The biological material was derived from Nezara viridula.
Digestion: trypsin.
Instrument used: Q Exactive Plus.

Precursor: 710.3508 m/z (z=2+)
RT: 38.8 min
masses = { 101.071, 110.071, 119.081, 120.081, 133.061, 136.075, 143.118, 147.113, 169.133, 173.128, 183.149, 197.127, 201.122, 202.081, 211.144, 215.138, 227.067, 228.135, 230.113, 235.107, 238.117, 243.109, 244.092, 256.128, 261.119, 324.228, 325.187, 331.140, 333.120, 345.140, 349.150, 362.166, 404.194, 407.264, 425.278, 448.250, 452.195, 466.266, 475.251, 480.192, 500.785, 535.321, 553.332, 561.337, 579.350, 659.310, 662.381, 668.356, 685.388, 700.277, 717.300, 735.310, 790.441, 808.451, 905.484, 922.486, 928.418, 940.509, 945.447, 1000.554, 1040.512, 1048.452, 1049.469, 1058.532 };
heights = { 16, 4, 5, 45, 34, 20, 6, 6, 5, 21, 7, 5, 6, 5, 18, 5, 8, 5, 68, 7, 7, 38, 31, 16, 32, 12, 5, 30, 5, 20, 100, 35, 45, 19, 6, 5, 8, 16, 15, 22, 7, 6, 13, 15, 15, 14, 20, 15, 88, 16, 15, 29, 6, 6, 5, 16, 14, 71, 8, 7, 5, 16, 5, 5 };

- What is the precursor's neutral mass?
  Applying (m/z − 1.00728) × 2 yields 1418.687 Da.

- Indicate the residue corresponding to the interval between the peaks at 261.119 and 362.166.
  With a residue mass of 101.048, threonine (T) matches the gap of 101.047.

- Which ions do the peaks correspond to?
  - 133.061: y(1)
- 261.119: y(2)
- 362.166: y(3)
- 475.251: y(4)
- 685.388: y(6)
- 940.509: y(9)
- 235.107: b(2)
- 349.150: b(3)
- 480.192: b(4)
- 735.310: b(7)
- 945.447: b(9)
- 1058.532: b(10)
- 243.109: y(2)-H2O
- 244.092: y(2)-NH3
- 345.140: y(3)-NH3
- 668.356: y(6)-NH3
- 331.140: b(3)-H2O
- 717.300: b(7)-H2O
- 928.418: b(9)-NH3
- 1040.512: b(10)-H2O
- 452.195: a(4)
- 183.149: internal PL-CO
- 197.127: internal LT-H2O
- 202.081: internal SN
- 211.144: internal PL
- 215.138: internal LT
- 230.113: internal TQ
- 238.117: internal PGT-H2O
- 256.128: internal PGT
- 324.228: internal PLL
- 333.120: internal SNM
- 425.278: internal TPLL
- 466.266: internal PGTPL
- 553.332: internal PLLTQ
- 579.350: internal PGTPLL
- 101.071: Imm-Q
- 120.081: Imm-F

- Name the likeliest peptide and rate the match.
  FSNMPGTPLLTQN - 99%

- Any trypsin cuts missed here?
  None present.

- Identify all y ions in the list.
  y1, y2, y3, y4, y6 and y9.

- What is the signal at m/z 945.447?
  mz=945.447; ion=b(9); description=the first 9 residues (FSNMPGTPL), charge 1+

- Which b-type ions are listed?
  b2, b3, b4, b7, b9 and b10.